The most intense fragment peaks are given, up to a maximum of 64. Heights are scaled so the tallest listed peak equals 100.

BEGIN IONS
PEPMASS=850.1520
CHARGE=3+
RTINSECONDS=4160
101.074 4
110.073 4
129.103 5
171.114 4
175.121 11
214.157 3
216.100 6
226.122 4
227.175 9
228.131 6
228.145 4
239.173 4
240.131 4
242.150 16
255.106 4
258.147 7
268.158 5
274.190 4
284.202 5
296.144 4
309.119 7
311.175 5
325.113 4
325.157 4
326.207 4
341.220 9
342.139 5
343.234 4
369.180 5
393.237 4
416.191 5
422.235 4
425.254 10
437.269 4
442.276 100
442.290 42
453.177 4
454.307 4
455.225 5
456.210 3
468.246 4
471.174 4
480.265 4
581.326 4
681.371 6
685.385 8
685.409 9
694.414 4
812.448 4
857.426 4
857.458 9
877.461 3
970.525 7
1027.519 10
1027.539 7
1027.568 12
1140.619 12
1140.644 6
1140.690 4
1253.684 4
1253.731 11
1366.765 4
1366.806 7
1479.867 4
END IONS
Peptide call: GALQSQSGLLNLLLLGLGDKDPAVR (0.99)
Modifications: none; Formula: C112H194N32O35; Intensity explained: 50%; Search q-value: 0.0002; From protein: Serine/threonine-protein kinase 36 (Stk36, Q69ZM6); Position in protein: 1146-1170; Protein's organism: Mus musculus; Observed mass: 2547.434 Da
Ions assigned:
171.114	internal GL
175.121	y1
214.157	a3
216.100	internal QS
227.175	internal LL
242.150	b3
258.147	internal SGL
274.190	y2
341.220	internal LLN
425.254	y4-NH3
442.276	y4
454.307	internal LLNL
456.210	internal DKDP
685.409	y6
857.458	y8
970.525	y9
1027.539	y10
1140.644	y11
1253.731	y12
1366.806	y13
1479.867	y14

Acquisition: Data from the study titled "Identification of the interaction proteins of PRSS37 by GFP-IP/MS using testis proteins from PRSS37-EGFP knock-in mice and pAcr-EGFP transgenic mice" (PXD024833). Source species: Mus musculus. Sample details: material: testis; genotype: PRSS37-EGFP knock-in heterozygous; extract: anti-GFP immunoprecipitation. Enzyme used for proteolysis: trypsin. Mass spectrometer: TripleTOF 5600.